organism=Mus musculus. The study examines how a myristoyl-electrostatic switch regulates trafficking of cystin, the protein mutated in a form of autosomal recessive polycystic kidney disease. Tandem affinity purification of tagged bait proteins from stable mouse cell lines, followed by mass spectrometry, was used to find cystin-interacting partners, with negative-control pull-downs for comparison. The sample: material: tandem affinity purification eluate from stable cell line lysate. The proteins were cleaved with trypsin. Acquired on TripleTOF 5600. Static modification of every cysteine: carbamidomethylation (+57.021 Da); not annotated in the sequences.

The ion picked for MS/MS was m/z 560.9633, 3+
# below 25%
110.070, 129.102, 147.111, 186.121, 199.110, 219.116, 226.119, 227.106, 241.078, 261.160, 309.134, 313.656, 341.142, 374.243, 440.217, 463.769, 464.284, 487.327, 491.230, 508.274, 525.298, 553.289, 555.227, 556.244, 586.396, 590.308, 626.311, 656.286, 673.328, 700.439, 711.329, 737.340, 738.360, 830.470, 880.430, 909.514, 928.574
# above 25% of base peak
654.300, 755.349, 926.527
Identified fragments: y1 147.111 | y2 261.160 | y3 374.243 | y4 487.327 | y5 586.396 | y6 700.439 | y8 926.527 | y8++ 463.769 | b5 555.227 | b6 654.300 | b7 755.349 | b9++ 491.230 | y1-H2O 129.102 | y8-NH3 909.514 | b6-CH4SO 590.308 | b7-H2O 737.340 | a2 219.116 | a6 626.311 | int(TP) 199.110 | int(PE) 227.106 | int(HGN) 309.134 | int(PEN) 341.142 | int(PENV) 440.217 | imm H 110.070
Peptide: M[Oxidation]VHGNVTPENVILNK
Match confidence: 0.98
Chemical formula: C72H121N21O23S; Calculated monoisotopic mass: 1679.8665 Da; Matched intensity: 81%; Observed mass: 1679.868 Da; Stretches of unproven order: M1-N5, P8-E9